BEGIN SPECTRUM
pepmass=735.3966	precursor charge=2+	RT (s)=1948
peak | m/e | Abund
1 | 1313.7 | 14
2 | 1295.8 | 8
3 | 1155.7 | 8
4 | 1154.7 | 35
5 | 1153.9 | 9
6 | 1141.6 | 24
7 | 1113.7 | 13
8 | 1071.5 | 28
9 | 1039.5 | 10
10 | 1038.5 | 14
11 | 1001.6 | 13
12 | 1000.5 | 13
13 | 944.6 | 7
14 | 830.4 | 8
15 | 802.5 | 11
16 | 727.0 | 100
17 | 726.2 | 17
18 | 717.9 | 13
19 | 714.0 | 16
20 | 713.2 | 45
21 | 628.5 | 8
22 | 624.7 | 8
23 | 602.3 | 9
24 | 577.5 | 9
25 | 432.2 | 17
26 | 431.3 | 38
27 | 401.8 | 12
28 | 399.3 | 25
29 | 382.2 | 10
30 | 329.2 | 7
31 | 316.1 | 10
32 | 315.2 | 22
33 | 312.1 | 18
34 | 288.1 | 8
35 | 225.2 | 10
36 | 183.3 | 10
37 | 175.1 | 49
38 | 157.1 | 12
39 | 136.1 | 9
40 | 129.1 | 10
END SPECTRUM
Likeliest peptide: RIEAPTPAYAAPGR
ID confidence: fairly high, 90%
Mods: none
Formula: C65H104N20O19
Monoisotopic mass: 1468.7787 Da
Explained intensity: 34%
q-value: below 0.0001
From protein: ATP-dependent DNA helicase (pcrA, A0R3N3)
Protein positions: 688-701
Precursor neutral mass: 1468.779 Da
Order not shown by the fragments: I2-E3, P5-T6, P7-A11, P12-G13
Assignments:
129.1: a1
136.1: imm Y
157.1: y1-H2O
175.1: y1
329.2: y3
382.2: b3-NH3 or y4-H2O
399.3: b3
401.8: y8++
726.2: prec-H2O++
802.5: y8
1000.5: y10
1071.5: y11
1141.6: b11
1313.7: y13

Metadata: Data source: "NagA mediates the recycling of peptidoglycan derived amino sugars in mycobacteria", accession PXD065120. Taxon: Mycolicibacterium smegmatis. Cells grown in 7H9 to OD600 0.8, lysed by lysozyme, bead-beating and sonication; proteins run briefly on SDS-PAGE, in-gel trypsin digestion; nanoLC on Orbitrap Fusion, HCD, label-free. Recorded for this sample: material: whole cells; medium: Middlebrook 7H9; time: mid-exponential phase (OD600 0.8); genotype: nagA deletion mutant. Proteins were proteolysed with trypsin. For these measurements the instrument was Orbitrap Fusion. Expect fragment mass errors of up to 0.5 m/z.